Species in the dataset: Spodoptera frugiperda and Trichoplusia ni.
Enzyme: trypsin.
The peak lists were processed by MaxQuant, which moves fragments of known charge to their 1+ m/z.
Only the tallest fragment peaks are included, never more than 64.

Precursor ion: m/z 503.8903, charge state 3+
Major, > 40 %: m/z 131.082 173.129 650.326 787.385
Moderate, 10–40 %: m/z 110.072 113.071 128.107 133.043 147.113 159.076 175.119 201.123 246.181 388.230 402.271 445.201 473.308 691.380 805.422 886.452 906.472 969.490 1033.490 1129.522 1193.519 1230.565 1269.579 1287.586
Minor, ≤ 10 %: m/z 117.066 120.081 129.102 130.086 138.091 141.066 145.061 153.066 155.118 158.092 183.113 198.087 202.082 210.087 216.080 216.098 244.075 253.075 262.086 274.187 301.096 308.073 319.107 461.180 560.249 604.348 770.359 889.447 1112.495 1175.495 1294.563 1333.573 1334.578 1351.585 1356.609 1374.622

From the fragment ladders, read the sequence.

For precursor m/z 503.8903 and charge 3+: neutral mass 1508.649 Da.

y ladder (C-terminus first), start = water + proton (19.018):
y1 175.119: +156.101 = R
y2 274.187: +99.068 = V
y3 388.230: +114.043 = N
y5 650.326: +262.096 = a gap (could be D + F, or M + M, in either order)
y6 787.385: +137.059 = H
y7 886.452: +99.067 = V
y8 1033.490: +147.038 = M(+15.99)
y9 1193.519: +160.029 = C(+57.02)
y10 1294.563: +101.044 = T
y11 1351.585: +57.022 = G
Difference between MH+ and the last y ion: 158.07 = a gap (could be A + S, or G + T, in either order)

b ladder from the N-terminus, baseline proton = 1.007:
b2 159.076: +158.069 = a gap (could be A + S, or G + T, in either order)
b3 216.098: +57.022 = G

From these steps alone: (158.069 Da)GTC[Carbamidomethyl]M[Oxidation]VH(262.096 Da)NVR.

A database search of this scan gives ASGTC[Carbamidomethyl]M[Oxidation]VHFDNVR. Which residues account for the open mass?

AS accounts for the 158.069 gap (calc. 158.069).
FD accounts for the 262.096 gap (calc. 262.095).
Peptide mass: 1508.650 Da (calculated).

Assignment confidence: 99%
Peak labels: 110.072 = imm H, 117.066 = internal-SG-CO, 120.081 = imm F, 131.082 = a2, 133.043 = imm C(cam), 141.066 = b2-H2O, 145.061 = internal-SG, 158.092 = y1-NH3, 159.076 = b2, 175.119 = y1, 198.087 = b3-H2O, 216.098 = b3, 244.075 = internal-TC[Carbamidomethyl]-H2O, 262.086 = internal-TC[Carbamidomethyl], 274.187 = y2, 301.096 = internal-GTC[Carbamidomethyl]-H2O, 308.073 = internal-C[Carbamidomethyl]M[Oxidation], 319.107 = internal-GTC[Carbamidomethyl], 388.230 = y3, 650.326 = y5, 770.359 = y6-NH3, 787.385 = y6, 886.452 = y7, 969.490 = y8-CH4SO, 1033.490 = y8, 1129.522 = y9-CH4SO, 1193.519 = y9, 1230.565 = y10-CH4SO, 1287.586 = y11-CH4SO, 1294.563 = y10, 1333.573 = y11-H2O, 1334.578 = y11-H2O 13C, 1351.585 = y11, 1374.622 = y12-CH4SO